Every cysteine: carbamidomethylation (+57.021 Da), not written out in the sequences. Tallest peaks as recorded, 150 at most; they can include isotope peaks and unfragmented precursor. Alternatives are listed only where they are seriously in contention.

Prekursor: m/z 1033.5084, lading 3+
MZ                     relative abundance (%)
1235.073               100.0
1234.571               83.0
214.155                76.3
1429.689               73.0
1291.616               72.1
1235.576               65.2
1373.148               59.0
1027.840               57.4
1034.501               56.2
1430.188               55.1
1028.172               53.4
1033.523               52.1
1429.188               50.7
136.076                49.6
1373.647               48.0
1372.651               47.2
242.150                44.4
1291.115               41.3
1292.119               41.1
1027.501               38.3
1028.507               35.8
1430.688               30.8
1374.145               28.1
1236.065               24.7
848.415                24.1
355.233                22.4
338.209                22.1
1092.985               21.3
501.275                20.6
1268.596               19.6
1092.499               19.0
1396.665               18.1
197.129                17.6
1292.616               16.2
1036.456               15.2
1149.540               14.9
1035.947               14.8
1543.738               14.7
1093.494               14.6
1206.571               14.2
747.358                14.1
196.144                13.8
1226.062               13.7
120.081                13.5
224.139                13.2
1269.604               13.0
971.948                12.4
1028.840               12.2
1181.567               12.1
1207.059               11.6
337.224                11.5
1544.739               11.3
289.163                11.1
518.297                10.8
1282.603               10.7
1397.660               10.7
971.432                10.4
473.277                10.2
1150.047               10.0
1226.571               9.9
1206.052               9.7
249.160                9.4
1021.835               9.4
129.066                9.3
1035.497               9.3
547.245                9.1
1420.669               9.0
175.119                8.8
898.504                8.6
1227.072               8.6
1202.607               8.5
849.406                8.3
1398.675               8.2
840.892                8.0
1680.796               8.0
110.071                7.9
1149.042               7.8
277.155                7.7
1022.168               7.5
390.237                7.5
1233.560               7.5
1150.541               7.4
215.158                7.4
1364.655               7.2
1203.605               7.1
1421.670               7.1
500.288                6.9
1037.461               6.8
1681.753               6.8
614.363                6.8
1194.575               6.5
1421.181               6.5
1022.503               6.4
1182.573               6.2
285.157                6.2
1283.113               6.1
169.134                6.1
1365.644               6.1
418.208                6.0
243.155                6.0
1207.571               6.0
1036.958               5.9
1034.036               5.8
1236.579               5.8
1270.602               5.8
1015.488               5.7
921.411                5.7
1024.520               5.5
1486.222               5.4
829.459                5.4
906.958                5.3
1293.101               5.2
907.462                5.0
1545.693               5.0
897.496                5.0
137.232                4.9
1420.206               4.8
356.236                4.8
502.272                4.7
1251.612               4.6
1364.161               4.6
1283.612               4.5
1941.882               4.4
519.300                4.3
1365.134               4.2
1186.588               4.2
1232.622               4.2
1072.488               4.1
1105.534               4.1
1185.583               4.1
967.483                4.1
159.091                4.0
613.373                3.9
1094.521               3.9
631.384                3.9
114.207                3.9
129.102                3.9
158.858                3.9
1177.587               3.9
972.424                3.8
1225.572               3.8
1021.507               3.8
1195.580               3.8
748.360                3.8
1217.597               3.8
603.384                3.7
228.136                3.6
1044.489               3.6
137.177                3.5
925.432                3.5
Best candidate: QILYLGNLLETCHFQSFWTSLEENR (confident, 99%)
Mods: only the fixed ones
Formula: C140H208N36O42S
Theoretical neutral mass: 3097.4968 Da
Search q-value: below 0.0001
Protein: Eukaryotic translation initiation factor 3 subunit K (EIF3K, A0A8D3BC23)
Residues: 167-191
Taxon: Scophthalmus maximus
Measured neutral mass: 3097.503 Da
Matched peaks:
mz,ion
110.071,imm(H)
120.081,imm(F)
136.076,imm(Y)
159.091,imm(W)
175.119,y1+
214.155,a2+
215.158,a2+ 13C
224.139,b2-H2O+
228.136,int NL
242.150,b2+
243.155,b2+ 13C
249.160,int LY-CO
277.155,int LY
285.157,int LGN
289.163,y2+
337.224,b3-H2O+
338.209,b3-NH3+
355.233,b3+
356.236,b3+ 13C
390.237,int ILY
418.208,y3+
500.288,b4-H2O+
501.275,b4-NH3+
518.297,b4+
519.300,b4+ 13C
547.245,y4+
613.373,b5-H2O+
614.363,b5-NH3+
631.384,b5+
747.358,y6+
748.360,y6+ 13C
840.892,y13++
848.415,y7+
898.504,b8-NH3+
906.958,b15-H2O++
907.462,b15-H2O++ 13C
971.432,y15++
1024.520,b17-NH3++
1027.501,precursor-H2O+++
1027.840,precursor-H2O+++ 13C
1028.172,precursor-H2O+++ 13C2
1028.507,precursor-H2O+++ 13C3
1035.947,y16++
1036.456,y16++ 13C
1036.958,y16++ 13C2
1037.461,y16++ 13C3
1092.499,y17++
1149.042,y18++
1149.540,y18++ 13C
1150.047,y18++ 13C2
1150.541,y18++ 13C3
1181.567,y9+
1182.573,y9+ 13C
1206.052,y19++
1225.572,y20-H2O++
1226.062,y20-NH3++
1226.571,y20-NH3++ 13C
1227.072,y20-NH3++ 13C2
1234.571,y20++
1235.073,y20++ 13C
1235.576,y20++ 13C2
1268.596,y10+
1269.604,y10+ 13C
1270.602,y10+ 13C2
1282.603,y21-NH3++
1283.113,y21-NH3++ 13C
1283.612,y21-NH3++ 13C2
1291.115,y21++
1291.616,y21++ 13C
1292.119,y21++ 13C2
1292.616,y21++ 13C3
1364.161,y22-NH3++
1364.655,y22-NH3++ 13C
1372.651,y22++
1373.148,y22++ 13C
1373.647,y22++ 13C2
1374.145,y22++ 13C3
1396.665,y11+
1397.660,y11+ 13C
1398.675,y11+ 13C2
1420.206,y23-H2O++
1420.669,y23-NH3++
1421.181,y23-NH3++ 13C
1421.670,y23-NH3++ 13C2
1429.188,y23++
1429.689,y23++ 13C
1430.188,y23++ 13C2
1430.688,y23++ 13C3
1543.738,y12+
1544.739,y12+ 13C
1680.796,y13+
1941.882,y15+

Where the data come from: The analysed material came from Scophthalmus maximus. Sample conditions: material: liver lipid droplets; time: 48 hours post-injection; treatment: PBS injection (control). Peptides were produced with trypsin as the protease. The instrument was Q Exactive HF, and the fragmentation method was HCD.